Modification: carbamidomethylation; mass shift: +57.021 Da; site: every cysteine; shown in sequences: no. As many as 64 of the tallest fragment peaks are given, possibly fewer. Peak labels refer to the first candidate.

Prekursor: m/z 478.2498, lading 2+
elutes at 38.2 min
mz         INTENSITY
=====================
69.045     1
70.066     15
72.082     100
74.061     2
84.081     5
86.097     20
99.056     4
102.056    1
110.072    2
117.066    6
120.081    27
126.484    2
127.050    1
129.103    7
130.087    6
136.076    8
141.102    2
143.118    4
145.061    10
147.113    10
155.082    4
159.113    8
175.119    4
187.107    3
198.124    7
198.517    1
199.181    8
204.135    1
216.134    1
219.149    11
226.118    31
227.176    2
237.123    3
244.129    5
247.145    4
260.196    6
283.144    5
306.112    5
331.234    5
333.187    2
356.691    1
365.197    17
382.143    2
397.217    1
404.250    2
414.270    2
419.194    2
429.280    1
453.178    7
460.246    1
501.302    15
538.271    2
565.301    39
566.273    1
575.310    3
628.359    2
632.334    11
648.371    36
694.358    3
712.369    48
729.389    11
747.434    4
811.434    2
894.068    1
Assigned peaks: 147.113 is y1 +K, 260.196 is y2 +L, 331.234 is y3 +A, 565.301 is y5 +SM[+15.9949], 712.369 is y6 +F, 356.691 is y6++, 811.434 is y7 +V, 145.061 is b2 +GS, 244.129 is b3 +V, 129.103 is y1-H2O, 130.087 is y1-NH3, 414.270 is y4-CH4SO, 501.302 is y5-CH4SO, 648.371 is y6-CH4SO, 694.358 is y6-H2O, 747.434 is y7-CH4SO, 397.217 is y7-H2O++, 127.050 is b2-H2O, 226.118 is b3-H2O, 117.066 is a2, 216.134 is a3, 159.113 is internal-SV-CO, 187.107 is internal-SV, 219.149 is internal-VF-CO, 247.145 is internal-VF, 306.112 is internal-SM[+15.9949]A, 382.143 is internal-FSM[+15.9949], 419.194 is internal-SM[+15.9949]AL, 453.178 is internal-FSM[+15.9949]A, 72.082 is imm. V, 84.081 is imm. K-NH3, 86.097 is imm. L/I, 120.081 is imm. F
Proposed peptides:
- GSVFSM[+15.9949]ALK (99%)
Mods: oxidation on M6; Formula: C42H70N10O13S; Error: +0.6 ppm; Matched intensity: 77%; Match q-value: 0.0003; Protein: Aminopeptidase (SMACR_00380, A0A8S8ZP02); Protein's organism: Sordaria macrospora; Residues whose order the peaks leave open: G1-S2, S5-M6

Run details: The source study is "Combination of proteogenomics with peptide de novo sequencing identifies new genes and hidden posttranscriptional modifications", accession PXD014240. Sample species: Sordaria macrospora. Conditions of this sample: strain: R19027 (wild type); genotype: wild type; genome: PRJNA391581; material: mycelium; time: 7 days; medium: BMM liquid medium; method: trypsin digestion, pH 8. Cleaved with trypsin.